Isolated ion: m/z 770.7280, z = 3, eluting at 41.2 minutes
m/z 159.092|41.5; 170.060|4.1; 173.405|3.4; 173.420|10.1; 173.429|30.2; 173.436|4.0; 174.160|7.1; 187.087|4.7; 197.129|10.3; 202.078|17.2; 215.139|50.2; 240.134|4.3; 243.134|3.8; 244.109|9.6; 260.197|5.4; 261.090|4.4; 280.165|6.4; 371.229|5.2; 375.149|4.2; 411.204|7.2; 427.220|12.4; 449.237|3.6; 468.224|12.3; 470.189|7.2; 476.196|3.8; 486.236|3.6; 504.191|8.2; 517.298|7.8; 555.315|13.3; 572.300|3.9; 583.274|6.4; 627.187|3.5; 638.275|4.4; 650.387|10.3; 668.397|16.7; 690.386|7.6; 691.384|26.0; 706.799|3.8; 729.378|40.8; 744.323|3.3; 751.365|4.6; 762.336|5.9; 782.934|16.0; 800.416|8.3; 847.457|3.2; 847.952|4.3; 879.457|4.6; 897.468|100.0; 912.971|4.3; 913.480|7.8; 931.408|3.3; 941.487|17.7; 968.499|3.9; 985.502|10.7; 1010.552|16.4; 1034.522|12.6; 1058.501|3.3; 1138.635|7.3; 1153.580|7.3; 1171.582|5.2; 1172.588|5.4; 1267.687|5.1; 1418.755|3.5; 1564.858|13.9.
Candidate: EIWGMEPSLEKIPAPDEQLK (confidence 99%)
PTMs: none
Chemical formula: C104H164N24O33S
Error: +0.4 ppm
From protein: Alpha-1,4 glucan phosphorylase (pygma, B5DG55)
Residues: 825-844
Species: Salmo salar
Residues the ladder does not order: E1-I2, P7-L9, E10-K11, P15-D16, E17-Q18, L19-K20
What each peak is: immonium W = 159.092, a_2+ = 215.139, b_2+ = 243.134, internal-WG = 244.109, y_2+ = 260.197, internal-ME = 261.090, y_3-NH3+ = 371.229, internal-WGM = 375.149, b_3-H2O+ = 411.204, internal-EPSL = 427.220, y_8++ = 449.237, b_4-H2O+ = 468.224, internal-PDEQ = 470.189, b_4+ = 486.236, internal-WGME = 504.191, y_4+ = 517.298, internal-PSLEK = 555.315, internal-PDEQL = 583.274, internal-PAPDEQ = 638.275, internal-PSLEKI = 668.397, y_6+ = 729.378, y_14++ = 782.934, y_7+ = 800.416, y_15++ = 847.457, y_15++ isotope = 847.952, y_8-H2O+ = 879.457, y_8+ = 897.468, y_16++ = 912.971, y_16++ isotope = 913.480, y_17++ = 941.487, y_9+ = 1010.552, y_18++ = 1034.522, y_11+ = 1267.687, y_14+ = 1564.858

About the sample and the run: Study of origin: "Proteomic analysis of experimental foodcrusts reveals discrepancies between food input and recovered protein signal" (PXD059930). Proteins were subjected to digestion with trypsin. The peptide ions were fragmented by HCD; the mass spectrometer was Orbitrap Fusion.